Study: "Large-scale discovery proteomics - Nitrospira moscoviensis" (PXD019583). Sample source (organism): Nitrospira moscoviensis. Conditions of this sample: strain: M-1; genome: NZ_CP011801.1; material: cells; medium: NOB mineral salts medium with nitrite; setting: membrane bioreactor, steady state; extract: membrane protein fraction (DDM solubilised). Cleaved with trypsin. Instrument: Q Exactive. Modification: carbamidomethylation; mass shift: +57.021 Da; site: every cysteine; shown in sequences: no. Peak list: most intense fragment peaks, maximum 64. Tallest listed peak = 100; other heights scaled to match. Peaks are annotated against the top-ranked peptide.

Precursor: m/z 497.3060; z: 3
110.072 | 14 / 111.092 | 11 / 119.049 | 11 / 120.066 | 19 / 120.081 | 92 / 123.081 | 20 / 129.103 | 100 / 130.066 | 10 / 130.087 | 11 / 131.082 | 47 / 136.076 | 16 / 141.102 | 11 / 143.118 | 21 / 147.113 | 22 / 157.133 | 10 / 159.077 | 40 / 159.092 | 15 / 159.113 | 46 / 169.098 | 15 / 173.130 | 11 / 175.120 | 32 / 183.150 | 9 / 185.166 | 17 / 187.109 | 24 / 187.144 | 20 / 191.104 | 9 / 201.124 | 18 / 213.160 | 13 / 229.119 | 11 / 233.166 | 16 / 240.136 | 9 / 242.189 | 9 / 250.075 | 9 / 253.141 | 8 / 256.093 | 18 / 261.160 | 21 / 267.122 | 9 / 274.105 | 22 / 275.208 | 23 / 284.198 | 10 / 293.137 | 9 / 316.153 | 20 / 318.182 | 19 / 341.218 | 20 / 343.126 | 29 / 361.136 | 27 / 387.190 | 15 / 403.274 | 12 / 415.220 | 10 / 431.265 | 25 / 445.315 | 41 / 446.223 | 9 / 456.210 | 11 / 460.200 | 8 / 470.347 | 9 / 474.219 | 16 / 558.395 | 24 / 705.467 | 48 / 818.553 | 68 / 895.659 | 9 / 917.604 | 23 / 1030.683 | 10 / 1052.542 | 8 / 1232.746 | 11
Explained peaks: 120.081 (immonium F) | 129.103 (y1-H2O) | 130.087 (y1-NH3) | 147.113 (y1) | 159.113 (a2) | 169.098 (b2-H2O) | 187.109 (b2) | 240.136 (b3-H2O) | 256.093 (int(ASD-H2O)) | 274.105 (int(ASD)) | 275.208 (y2) | 284.198 (int(LGL)) | 316.153 (int(SDL)) | 318.182 (int(FLG)) | 361.136 (int(SASD)) | 387.190 (int(ASDL)) | 415.220 (int(SDLV)) | 431.265 (int(LFLG)) | 445.315 (y4) | 460.200 (b5) | 558.395 (y5) | 705.467 (y6) | 818.553 (y7) | 917.604 (y8) | 1030.683 (y9) | 1232.746 (y11)
Candidate: VSASDLVLFLGLKK (99%)
PTMs: none
Calculated monoisotopic mass: 1488.8916 Da
Cleavages seen: 10 of 13
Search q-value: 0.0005
Organism: Nitrospira moscoviensis
Residues whose order the peaks leave open: V1-S2, S4-D5, G11-L12